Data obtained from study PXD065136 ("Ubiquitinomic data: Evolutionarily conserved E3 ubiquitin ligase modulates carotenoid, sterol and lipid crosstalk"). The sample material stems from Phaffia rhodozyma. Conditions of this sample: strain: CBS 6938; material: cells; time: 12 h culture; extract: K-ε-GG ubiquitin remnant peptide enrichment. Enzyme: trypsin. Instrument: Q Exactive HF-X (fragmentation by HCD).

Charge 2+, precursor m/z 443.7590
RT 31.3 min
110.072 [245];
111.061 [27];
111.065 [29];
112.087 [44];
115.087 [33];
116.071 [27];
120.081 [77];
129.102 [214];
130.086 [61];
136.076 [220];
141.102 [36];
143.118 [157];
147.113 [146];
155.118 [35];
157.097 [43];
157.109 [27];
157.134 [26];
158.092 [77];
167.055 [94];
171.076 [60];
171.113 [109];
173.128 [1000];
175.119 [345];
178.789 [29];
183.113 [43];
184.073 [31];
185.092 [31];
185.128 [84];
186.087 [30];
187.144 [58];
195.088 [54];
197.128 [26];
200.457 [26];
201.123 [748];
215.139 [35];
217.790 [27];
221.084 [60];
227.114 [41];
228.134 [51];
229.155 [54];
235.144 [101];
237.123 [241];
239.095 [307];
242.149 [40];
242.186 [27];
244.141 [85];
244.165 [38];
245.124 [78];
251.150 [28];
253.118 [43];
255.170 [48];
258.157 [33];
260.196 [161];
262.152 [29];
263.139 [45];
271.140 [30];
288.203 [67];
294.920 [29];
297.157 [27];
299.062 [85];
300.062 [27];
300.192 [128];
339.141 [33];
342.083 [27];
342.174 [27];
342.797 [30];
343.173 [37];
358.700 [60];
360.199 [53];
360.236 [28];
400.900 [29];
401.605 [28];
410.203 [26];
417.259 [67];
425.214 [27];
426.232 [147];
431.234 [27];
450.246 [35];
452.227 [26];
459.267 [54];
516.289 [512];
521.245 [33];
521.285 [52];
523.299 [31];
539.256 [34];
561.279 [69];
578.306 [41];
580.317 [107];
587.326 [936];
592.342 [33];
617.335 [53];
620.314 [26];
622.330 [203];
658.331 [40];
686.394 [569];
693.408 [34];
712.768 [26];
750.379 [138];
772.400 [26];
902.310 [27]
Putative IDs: {"SLVAGVNAR": "99%"}
Modified residues: none | Formula: C37H67N13O12 | Cleavages seen: 6 of 8 | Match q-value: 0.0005 | Neutral mass: 885.503 Da
Fragment matches: 112.09 imm. R-NH3, 129.10 internal GV-CO, 143.12 internal VA-CO, 157.10 internal GV, 157.11 y(1)-H2O, 158.09 y(1)-NH3, 171.11 internal VA, 173.13 a(2), 175.12 y(1), 183.11 b(2)-H2O, 186.09 internal NA, 201.12 b(2), 228.13 internal VAG, 271.14 internal GVN, 300.19 b(3), 342.17 internal AGVN, 343.17 y(3)-NH3, 360.20 y(3), 459.27 y(4), 516.29 y(5), 587.33 y(6), 686.39 y(7)